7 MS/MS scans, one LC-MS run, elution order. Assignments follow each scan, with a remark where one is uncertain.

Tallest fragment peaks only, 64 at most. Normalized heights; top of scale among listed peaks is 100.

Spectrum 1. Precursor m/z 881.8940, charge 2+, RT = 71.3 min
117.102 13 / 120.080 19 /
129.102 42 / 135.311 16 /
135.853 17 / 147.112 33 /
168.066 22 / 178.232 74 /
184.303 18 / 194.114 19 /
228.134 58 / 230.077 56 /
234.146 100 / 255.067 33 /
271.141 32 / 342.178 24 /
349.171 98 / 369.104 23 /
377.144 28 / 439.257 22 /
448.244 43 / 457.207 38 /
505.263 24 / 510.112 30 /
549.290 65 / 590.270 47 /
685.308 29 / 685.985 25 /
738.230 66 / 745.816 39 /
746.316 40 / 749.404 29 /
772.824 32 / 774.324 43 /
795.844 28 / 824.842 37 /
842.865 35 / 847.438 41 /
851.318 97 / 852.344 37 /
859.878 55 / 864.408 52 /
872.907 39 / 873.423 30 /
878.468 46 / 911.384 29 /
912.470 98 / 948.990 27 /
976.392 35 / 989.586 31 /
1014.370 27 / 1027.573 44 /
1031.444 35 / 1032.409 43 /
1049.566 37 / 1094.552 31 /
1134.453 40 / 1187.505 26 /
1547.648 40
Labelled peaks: 147.11 = y1, 234.15 = y2, 349.17 = y3, 448.24 = y4, 549.29 = y5, 749.40 = y7, 912.47 = y8, 228.13 = b2, 342.18 = b3, 457.21 = b4, 738.23 = b6, 851.32 = b7, 1014.37 = b8, 129.10 = y1-18
Leading candidate: VQNDIDIYSLTVDSK plus an iron(III) ion in place of three protons (+52.911 Da), site not determined
Match confidence: high, 90%
Close rivals: none
Organism: Bos taurus | Measured neutral mass: 1761.773 Da

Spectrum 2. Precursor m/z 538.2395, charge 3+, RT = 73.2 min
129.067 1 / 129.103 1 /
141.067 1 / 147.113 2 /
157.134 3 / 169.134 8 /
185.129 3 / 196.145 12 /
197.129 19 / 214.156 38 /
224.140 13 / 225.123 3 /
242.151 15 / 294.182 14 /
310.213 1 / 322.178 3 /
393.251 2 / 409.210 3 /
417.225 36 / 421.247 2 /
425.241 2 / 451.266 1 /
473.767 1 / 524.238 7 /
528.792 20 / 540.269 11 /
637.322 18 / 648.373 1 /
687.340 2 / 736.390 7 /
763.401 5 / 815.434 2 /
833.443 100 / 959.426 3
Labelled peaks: no ion series assigned
Leading candidate: unassigned
Measured neutral mass: 1611.697 Da

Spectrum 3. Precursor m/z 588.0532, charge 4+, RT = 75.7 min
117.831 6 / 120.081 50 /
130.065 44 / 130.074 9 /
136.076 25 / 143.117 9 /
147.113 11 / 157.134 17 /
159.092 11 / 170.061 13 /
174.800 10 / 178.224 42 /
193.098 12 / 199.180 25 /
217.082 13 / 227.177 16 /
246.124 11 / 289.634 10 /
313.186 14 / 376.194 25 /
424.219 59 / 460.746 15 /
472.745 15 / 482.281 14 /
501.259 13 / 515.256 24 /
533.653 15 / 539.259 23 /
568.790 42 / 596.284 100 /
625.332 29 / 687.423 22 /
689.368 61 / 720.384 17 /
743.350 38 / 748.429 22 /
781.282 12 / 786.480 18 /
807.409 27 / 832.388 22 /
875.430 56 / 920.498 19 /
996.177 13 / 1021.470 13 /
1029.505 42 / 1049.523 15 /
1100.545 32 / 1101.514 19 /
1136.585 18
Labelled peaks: 147.11 = y1, 720.38 = y6, 807.41 = y7, 920.50 = y8, 460.75 = y8^2, 1049.52 = y9, 1136.59 = y10, 568.79 = y10^2, 625.33 = y11^2, 689.37 = y13^2, 875.43 = b8, 1029.51 = b10, 515.26 = b10^2, 1100.55 = b11, 143.12 = a2
Leading candidate: AVEHLD[Dehydrated]DLPGALSELSDLHAHK
Match confidence: very low, 15%
Close rivals: AVEHLDD[Dehydrated]LPGALSELSDLHAHK (very low, 15%); AVE[Dehydrated]HLDDLPGALSELSDLHAHK (very low, 10%); other (low, 60%)
The peaks do not settle the modification site.
Measured neutral mass: 2348.184 Da

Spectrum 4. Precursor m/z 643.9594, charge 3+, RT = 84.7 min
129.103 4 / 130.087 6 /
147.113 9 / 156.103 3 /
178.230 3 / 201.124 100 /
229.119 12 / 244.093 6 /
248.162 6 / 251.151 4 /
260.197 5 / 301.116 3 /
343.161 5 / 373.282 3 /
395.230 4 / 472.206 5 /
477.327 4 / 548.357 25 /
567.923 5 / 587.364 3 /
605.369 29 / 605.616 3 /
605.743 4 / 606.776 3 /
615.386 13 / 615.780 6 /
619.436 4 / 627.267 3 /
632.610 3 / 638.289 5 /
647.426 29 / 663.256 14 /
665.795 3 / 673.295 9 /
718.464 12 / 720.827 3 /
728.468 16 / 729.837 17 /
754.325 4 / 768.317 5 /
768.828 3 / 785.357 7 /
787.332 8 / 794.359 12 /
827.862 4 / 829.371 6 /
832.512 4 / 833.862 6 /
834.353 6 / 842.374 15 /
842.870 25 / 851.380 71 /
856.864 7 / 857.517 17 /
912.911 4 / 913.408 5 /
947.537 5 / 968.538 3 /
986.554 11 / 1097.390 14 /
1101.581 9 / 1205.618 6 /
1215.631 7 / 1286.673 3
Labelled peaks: 147.11 = y1, 248.16 = y2, 395.23 = y3, 605.37 = y5, 673.30 = y11^2, 729.84 = y12^2, 794.36 = y13^2, 851.38 = y14^2, 567.92 = y14^3, 605.62 = y15^3, 229.12 = b2, 343.16 = b3, 472.21 = b4, 129.10 = y1-18, 130.09 = y1-17, 587.36 = y5-18, 720.83 = y12-18^2, 785.36 = y13-18^2, 842.37 = y14-18^2, 842.87 = y14-17^2, 201.12 = a2, 638.29 = parent-17^3, 244.09 = internal NE
Leading candidate: DINEIDINMNDPLFTK, carrying a calcium ion in place of two protons (+37.947 Da) at an undetermined site
Match confidence: high, 90%
Close rivals: none
Organism: Mus musculus | Measured neutral mass: 1928.856 Da

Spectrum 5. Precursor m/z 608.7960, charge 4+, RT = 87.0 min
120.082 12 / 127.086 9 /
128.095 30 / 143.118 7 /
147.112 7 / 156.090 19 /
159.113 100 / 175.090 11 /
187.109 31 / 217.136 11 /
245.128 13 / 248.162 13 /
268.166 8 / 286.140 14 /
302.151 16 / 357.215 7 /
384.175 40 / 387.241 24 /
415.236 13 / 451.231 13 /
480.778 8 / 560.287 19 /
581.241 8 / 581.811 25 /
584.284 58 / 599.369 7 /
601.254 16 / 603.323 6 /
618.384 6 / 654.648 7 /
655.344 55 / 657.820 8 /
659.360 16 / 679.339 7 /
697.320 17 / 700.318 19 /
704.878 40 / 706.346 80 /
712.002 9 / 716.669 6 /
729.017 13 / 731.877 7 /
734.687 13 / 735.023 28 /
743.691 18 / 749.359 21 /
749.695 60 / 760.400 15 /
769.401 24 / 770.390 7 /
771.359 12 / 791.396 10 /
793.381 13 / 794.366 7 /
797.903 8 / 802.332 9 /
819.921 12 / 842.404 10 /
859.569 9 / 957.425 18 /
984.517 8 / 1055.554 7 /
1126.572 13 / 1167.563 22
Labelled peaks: 147.11 = y1, 248.16 = y2, 618.38 = y6, 480.78 = y9^2, 581.81 = y11^2, 655.34 = y12^2, 704.88 = y13^2, 769.40 = y14^2, 819.92 = y15^2, 749.36 = y21^3, 187.11 = b2, 357.22 = b4, 760.40 = y14-18^2, 159.11 = a2, 120.08 = imm F
Leading candidate: SVLGDVGITEVFSDRADLSGITK with an iron(III) ion in place of three protons (+52.911 Da); the site is not settled
Match confidence: high, 90%
Close rivals: none
Organism: Bos taurus | Measured neutral mass: 2431.155 Da

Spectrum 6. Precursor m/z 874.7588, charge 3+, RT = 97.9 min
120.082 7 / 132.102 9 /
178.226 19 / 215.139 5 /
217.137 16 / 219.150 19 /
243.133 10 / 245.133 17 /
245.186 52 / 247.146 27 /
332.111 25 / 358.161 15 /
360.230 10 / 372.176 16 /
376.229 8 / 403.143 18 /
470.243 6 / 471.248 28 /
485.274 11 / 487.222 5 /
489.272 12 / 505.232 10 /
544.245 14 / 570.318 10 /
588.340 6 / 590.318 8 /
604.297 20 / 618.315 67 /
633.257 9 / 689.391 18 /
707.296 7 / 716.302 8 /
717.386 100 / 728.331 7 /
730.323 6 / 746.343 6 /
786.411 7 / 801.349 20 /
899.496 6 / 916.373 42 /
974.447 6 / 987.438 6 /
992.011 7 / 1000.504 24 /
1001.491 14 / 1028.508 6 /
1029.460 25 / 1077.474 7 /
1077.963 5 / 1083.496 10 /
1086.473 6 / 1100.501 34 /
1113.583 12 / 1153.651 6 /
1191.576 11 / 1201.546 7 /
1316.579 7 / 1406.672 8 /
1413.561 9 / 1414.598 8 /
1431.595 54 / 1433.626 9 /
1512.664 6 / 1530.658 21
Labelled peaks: 132.10 = y1, 245.19 = y2, 376.23 = y3, 590.32 = y5, 247.15 = b2, 360.23 = b3, 489.27 = b4, 618.32 = b5, 717.39 = b6, 1000.50 = b9, 1113.58 = b10, 219.15 = a2, 689.39 = a6, 332.11 = internal TDD, 358.16 = internal EEV, 372.18 = internal IEE, 471.25 = internal VIEE, 544.25 = internal PGELM[Oxidation], 120.08 = imm F
Leading candidate: FVIEEVPGELM[Oxidation]QEDLATDDVMLL
Match confidence: high, 95%
Close rivals: none
Mass error: +2.0 ppm | Backbone bonds with an ion: 11 of 22 | Measured neutral mass: 2621.255 Da | Residues whose order the peaks leave open: F1-V2, P7-E9, M11-D18, D19-V20

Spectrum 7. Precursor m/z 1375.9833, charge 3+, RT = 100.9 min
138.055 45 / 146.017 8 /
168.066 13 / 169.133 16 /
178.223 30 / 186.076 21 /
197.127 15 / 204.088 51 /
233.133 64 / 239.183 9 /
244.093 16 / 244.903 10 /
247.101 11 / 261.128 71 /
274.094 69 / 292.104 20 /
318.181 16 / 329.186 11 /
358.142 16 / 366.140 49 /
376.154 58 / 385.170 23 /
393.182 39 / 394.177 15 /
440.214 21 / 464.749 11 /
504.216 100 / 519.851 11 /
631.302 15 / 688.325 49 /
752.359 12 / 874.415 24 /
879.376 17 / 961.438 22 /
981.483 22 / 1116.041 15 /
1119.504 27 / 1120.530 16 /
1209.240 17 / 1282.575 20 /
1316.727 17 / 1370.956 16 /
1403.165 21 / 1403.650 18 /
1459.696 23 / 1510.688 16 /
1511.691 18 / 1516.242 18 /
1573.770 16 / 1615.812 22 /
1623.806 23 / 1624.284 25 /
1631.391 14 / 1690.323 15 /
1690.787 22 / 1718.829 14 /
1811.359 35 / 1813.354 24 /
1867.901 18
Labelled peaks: 318.18 = y3, 631.30 = y6, 688.33 = y7, 874.42 = y8, 961.44 = y9, 1119.50 = y11, 1282.58 = y12, 1510.69 = y14, 1116.04 = y20^2, 1403.17 = y26^2, 1459.70 = y27^2, 1516.24 = y28^2, 1573.77 = y29^2, 1624.28 = y30^2, 261.13 = b2, 376.15 = b3, 504.22 = b4, 879.38 = b7, 1718.83 = y16-18, 197.13 = b2-64, 358.14 = b3-18, 440.21 = b4-64, 233.13 = a2, 244.09 = internal DQ, 1511.69 = y14 isotope
Leading candidate: M[Oxidation]LDQPFMTDIIEASSISHMPQ[Deamidated]LIDIYSASWGPTDNGK
Match confidence: moderate, 65%
Close rivals: other (very low, 35%)
Measured neutral mass: 4124.928 Da

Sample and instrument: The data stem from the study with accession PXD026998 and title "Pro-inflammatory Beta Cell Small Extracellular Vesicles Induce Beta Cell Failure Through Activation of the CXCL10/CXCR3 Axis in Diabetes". The biological source of the sample is Mus musculus. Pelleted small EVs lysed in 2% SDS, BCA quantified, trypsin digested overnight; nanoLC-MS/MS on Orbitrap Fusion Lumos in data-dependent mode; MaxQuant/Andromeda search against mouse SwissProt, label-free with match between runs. Conditions of this sample: strain: MIN6; material: small extracellular vesicles from beta cells. For digestion, trypsin was used. Note that the data were acquired on Orbitrap Fusion Lumos with HCD fragmentation.